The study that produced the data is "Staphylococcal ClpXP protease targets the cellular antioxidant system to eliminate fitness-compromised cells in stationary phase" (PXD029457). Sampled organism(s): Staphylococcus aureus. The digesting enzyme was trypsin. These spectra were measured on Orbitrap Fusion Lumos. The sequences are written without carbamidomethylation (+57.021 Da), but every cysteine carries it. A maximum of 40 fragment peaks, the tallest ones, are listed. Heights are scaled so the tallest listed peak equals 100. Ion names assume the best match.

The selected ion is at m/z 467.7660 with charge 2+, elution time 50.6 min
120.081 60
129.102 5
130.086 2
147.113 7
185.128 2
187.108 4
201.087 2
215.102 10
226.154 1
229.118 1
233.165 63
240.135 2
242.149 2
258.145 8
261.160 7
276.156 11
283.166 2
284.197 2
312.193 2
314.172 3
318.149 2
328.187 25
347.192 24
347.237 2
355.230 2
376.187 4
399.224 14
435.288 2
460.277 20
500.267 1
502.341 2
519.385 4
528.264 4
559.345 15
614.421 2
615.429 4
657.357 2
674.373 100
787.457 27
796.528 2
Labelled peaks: y1 +K 147.113, y2 +E 276.156, y3 +A 347.192, y4 +L 460.277, y5 +V 559.345, y6 +D 674.373, y7 +I 787.457, b2 +FI 261.160, b3 +D 376.187, y1-H2O 129.102, y1-NH3 130.086, y2-H2O 258.145, a2 233.165, internal-LA 185.128, internal-DV-CO 187.108, internal-AE 201.087, internal-DV 215.102, internal-ID 229.118, internal-VLA 284.197, internal-LAE 314.172, internal-IDV 328.187, internal-DVLA 399.224, imm F 120.081
Candidate sequences:
1. FIDVLAEK, probability 0.99
Mods: none
Precursor error: +0.3 ppm
Intensity explained: 91%
Backbone bonds with an ion: 7 of 7
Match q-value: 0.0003
Species: Staphylococcus aureus
Stretches of unproven order: none